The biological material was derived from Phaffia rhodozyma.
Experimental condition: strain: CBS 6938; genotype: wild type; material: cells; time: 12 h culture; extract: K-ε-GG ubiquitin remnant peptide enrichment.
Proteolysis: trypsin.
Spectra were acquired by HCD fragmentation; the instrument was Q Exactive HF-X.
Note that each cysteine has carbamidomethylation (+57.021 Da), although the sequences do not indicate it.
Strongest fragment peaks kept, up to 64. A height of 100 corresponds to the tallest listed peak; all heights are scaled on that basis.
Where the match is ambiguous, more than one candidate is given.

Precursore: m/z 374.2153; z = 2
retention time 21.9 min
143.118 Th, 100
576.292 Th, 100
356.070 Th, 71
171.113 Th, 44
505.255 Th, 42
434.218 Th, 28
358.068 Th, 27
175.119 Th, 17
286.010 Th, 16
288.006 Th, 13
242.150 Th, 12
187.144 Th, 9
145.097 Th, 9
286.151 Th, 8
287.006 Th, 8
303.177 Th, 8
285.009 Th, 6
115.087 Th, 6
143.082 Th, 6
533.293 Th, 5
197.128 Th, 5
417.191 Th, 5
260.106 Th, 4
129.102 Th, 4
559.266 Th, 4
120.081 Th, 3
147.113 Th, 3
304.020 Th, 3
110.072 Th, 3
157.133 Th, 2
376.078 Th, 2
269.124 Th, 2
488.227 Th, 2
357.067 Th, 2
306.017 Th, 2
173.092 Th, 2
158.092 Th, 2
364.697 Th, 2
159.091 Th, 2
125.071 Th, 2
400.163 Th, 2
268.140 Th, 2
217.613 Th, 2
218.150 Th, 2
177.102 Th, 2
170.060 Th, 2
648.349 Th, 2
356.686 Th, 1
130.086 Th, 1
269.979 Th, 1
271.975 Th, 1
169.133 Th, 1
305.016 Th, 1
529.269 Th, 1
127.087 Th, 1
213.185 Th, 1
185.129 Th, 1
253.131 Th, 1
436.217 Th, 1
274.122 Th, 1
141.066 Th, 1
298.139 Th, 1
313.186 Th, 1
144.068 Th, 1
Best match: TIDSLAK
Confidence: 75%
Other contenders: TLDSLAK (15%)
Mass alone cannot separate the I and L versions.
Annotated peaks, taking the likeliest candidate: 129.102 y1-18; 130.086 y1-17; 147.113 y1; 187.144 a2; 197.128 b2-18; 218.150 y2; 417.191 b4; 533.293 y5